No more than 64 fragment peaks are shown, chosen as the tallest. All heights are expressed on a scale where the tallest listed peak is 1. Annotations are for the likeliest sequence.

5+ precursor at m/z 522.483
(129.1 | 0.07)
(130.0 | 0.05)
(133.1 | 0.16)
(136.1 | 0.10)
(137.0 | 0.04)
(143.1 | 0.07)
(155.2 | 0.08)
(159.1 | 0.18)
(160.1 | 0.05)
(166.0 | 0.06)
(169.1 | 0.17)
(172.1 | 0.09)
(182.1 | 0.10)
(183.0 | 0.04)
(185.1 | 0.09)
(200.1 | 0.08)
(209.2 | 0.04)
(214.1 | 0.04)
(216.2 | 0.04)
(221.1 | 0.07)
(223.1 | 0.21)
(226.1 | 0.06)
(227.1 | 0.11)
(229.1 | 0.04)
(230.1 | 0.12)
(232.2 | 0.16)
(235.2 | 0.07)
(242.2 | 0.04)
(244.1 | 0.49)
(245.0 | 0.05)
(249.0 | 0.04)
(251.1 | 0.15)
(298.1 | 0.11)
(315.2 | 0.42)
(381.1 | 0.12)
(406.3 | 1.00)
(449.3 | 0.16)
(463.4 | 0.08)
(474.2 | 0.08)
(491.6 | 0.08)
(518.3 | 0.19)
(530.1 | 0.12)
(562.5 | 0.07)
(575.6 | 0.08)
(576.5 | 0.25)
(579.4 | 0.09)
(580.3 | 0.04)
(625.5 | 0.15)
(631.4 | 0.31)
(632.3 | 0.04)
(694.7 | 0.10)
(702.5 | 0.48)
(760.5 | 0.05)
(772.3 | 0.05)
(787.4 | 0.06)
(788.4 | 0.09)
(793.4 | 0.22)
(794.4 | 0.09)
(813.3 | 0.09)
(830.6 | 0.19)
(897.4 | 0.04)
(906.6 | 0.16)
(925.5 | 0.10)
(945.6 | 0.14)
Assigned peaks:
y4	474.2
y7 +GQQ	787.4
b7	788.4
b8 +H	925.5
b8²⁺	463.4
b10²⁺ +PE	576.5
y2-H2O	244.1
y8-H2O	906.6
a1	129.1
a2	242.2
immonium Y	136.1
Proposed sequence: RLAGVQYHPEVLHSPHGQQVLSR (confidence 0.98)
Theoretical neutral mass: 2607.3782 Da | Intensity explained: 18% | Backbone bonds with an ion: 5 of 22 | Protein match: GMP synthase [glutamine-hydrolyzing] (guaA, A0QSV0) | Residues: 164-186 | Neutral mass: 2607.379 Da

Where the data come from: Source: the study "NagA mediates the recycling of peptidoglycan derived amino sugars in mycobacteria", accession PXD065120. The sample under study is from Mycolicibacterium smegmatis. Protease for the digest: trypsin. These spectra were measured on Orbitrap Fusion. Fragment tolerance: 0.5 m/z.